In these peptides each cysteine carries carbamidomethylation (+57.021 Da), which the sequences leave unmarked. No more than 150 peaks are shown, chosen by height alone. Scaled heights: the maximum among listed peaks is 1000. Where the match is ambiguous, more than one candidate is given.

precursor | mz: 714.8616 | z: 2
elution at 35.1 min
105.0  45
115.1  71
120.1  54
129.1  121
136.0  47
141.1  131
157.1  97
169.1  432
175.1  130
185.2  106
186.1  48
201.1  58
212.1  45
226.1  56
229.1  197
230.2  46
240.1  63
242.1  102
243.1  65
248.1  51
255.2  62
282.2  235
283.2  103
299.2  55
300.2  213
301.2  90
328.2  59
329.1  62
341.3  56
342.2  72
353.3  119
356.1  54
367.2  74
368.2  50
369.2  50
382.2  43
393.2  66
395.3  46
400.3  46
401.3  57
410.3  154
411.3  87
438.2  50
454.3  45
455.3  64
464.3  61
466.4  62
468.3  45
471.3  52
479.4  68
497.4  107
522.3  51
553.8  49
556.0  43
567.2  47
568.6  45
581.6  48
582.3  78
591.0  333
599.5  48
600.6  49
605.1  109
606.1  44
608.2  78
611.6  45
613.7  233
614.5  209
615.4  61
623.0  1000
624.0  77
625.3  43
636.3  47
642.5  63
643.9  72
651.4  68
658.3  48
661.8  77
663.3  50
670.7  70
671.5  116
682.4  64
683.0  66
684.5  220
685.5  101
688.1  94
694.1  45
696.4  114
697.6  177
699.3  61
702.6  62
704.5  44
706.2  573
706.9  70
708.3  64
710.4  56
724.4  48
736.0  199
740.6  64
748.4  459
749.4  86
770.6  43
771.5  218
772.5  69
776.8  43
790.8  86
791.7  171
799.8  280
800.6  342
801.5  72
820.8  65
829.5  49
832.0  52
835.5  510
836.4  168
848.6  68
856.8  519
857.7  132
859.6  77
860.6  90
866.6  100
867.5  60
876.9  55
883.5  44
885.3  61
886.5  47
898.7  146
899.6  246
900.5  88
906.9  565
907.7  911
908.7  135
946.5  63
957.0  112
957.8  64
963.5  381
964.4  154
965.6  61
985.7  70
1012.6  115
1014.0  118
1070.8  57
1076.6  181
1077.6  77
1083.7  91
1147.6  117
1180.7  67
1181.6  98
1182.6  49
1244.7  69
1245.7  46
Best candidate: LAPALQSPEEAM[Oxidation]R
Conf.: 99%
Other possibilities: nothing close
Modified residues: oxidation on M12
Precursor mass error: +0.5 ppm
Explained intensity: 32%
Bonds covered: 9 of 12
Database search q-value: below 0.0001
Observed mass: 1427.709 Da
Order not shown by the fragments: L1-A2, E10-M12
Explained peaks: 623.0 y11²⁺, 907.7 b9, 706.2 parent-H2O²⁺, 835.5 y7, 748.4 y6, 963.5 y8, 282.2 b3, 1076.6 y9, 836.4 y7 iso1, 964.4 y8 iso1, 908.7 b9 iso1, 175.1 y1, 353.3 b4, 1147.6 y10, 185.2 b2, 749.4 y6 iso1, 1077.6 y9 iso1, 1244.7 y11, 651.4 y5, 946.5 y8-NH3, 466.4 b5, 522.3 y4, 1245.7 y11 iso1

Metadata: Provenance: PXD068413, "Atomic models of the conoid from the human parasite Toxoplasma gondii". This sample is of Toxoplasma gondii origin. The proteins had been digested by trypsin. Data were collected on Orbitrap Eclipse. MS2 resolution: low (0.5 m/z tolerance).